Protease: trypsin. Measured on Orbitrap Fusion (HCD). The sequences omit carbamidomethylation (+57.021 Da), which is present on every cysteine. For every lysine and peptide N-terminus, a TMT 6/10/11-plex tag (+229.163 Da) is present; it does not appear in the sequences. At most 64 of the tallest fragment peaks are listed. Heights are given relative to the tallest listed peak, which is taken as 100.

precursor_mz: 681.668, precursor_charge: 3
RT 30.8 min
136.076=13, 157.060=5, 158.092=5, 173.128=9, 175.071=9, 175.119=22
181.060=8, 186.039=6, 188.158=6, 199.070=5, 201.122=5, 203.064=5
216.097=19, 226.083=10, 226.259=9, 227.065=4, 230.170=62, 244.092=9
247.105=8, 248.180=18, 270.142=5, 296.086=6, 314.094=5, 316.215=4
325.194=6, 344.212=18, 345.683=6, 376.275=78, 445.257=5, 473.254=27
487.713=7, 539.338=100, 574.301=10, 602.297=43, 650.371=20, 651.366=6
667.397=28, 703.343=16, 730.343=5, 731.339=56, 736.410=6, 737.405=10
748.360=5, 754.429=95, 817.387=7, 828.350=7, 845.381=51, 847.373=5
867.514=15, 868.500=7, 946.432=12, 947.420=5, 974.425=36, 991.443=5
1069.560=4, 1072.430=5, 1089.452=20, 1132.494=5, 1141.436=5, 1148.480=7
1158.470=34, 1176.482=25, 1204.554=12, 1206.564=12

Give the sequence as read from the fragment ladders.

The neutral mass is 2041.982 Da for the 3+ precursor at m/z 681.668.

In the y series, reading runs from the C-terminus and begins at water plus a proton (19.018):
y1 376.275: +357.257 = K(+229.16)
y2 539.338: +163.063 = Y
y3 667.397: +128.059 = Q
y4 754.429: +87.032 = S
y5 867.514: +113.085 = L/I
From the end of the y ladder to the whole peptide (MH+): 1175.48 = a gap, left open

b ladder (N-terminus first), start = proton (1.007):
b1 344.212: +343.205 = N with the terminal +229.16
b2 473.254: +129.042 = E
b3 602.297: +129.043 = E
b4 731.339: +129.042 = E
b5 845.381: +114.042 = N
b6 974.425: +129.044 = E
b7 1089.452: +115.027 = possibly D
b8 1176.482: +87.030 = S

The steps fix NEEENE[115.027]SLSQYK, where a mass stands for residues that they leave open. I and L are not distinguished.

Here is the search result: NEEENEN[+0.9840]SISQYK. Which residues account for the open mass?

115.027 = N[+0.9840] (calculated 115.027)
The whole peptide comes to 2041.985 Da, against 2041.982 measured.

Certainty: 0.99
Fragment assignments: [(136.08, "imm(Y)"), (173.13, "SI-28 internal"), (175.07, "N[+0.9840]S-28 internal"), (201.12, "SI internal"), (203.06, "N[+0.9840]S internal"), (216.10, "SQ internal"), (226.08, "EN-18 internal"), (230.17, "intact tag"), (244.09, "EN internal"), (316.22, "a1"), (344.21, "b1"), (376.28, "y1"), (445.26, "a2"), (473.25, "b2"), (539.34, "y2"), (574.30, "a3"), (602.30, "b3"), (650.37, "y3-17"), (667.40, "y3"), (703.34, "a4"), (731.34, "b4"), (737.41, "y4-17"), (754.43, "y4"), (817.39, "a5"), (828.35, "b5-17"), (845.38, "b5"), (867.51, "y5"), (946.43, "a6"), (974.43, "b6"), (1072.43, "b7-17"), (1089.45, "b7"), (1148.48, "a8"), (1158.47, "b8-18"), (1176.48, "b8")]